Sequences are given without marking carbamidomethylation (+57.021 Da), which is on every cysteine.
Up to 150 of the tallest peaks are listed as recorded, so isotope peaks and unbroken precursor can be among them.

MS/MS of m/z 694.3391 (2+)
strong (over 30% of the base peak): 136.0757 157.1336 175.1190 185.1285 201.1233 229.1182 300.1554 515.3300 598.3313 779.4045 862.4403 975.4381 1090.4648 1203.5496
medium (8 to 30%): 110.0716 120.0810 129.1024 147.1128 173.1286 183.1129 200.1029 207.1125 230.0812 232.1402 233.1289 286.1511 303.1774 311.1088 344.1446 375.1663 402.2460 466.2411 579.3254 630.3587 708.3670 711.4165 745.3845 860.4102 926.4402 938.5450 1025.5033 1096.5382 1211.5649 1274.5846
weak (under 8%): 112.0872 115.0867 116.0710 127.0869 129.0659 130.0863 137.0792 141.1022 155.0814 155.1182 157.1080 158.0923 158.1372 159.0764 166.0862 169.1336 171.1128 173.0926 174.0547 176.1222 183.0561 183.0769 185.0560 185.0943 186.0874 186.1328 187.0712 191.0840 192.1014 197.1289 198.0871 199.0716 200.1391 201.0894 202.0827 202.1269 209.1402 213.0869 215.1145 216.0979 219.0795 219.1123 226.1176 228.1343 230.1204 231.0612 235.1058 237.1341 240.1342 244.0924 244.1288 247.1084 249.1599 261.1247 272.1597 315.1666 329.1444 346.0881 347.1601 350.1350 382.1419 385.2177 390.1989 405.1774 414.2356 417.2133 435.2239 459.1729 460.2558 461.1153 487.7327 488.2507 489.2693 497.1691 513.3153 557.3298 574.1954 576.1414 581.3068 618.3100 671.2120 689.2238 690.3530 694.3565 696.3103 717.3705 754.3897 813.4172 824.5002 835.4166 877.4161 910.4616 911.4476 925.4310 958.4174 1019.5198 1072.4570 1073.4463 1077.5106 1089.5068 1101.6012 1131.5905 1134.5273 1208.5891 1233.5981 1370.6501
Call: LALDDDDDIVQR
Match probability: 99%
Mods: none; Mass error: +0.7 ppm; Backbone bonds with an ion: 11 of 11; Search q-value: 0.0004
What each peak is:
y1 +R 175.1190
y2 +Q 303.1774
y3 +V 402.2460
y4 +I 515.3300
y5 +D 630.3587
y6 +D 745.3845
y7 +D 860.4102
y8 +D 975.4381
y9 +D 1090.4648
y10 +L 1203.5496
y11 +A 1274.5846
b2 +LA 185.1285
y1-H2O 157.1080
y1-NH3 158.0923
y2-NH3 286.1511
y3-NH3 385.2177
y8-NH3 958.4174
y9-H2O 1072.4570
y9-NH3 1073.4463
a2 157.1336
VQ-CO internal 200.1391
LD-CO internal 201.1233
VQ internal 228.1343
LD internal 229.1182
DD internal 231.0612
ALD internal 300.1554
LDD internal 344.1446
DDD internal 346.0881
LDDD internal 459.1729
DDDD internal 461.1153
imm. R-NH3 112.0872
a2 13C 158.1372
y1 13C 176.1222
b2 13C 186.1328
LD-CO internal 13C 202.1269
LD internal 13C 230.1204

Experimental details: Species listed for the study: Spodoptera frugiperda and Trichoplusia ni. Proteins were digested with trypsin. Fragments with a clear isotope pattern were recalculated as singly charged ions.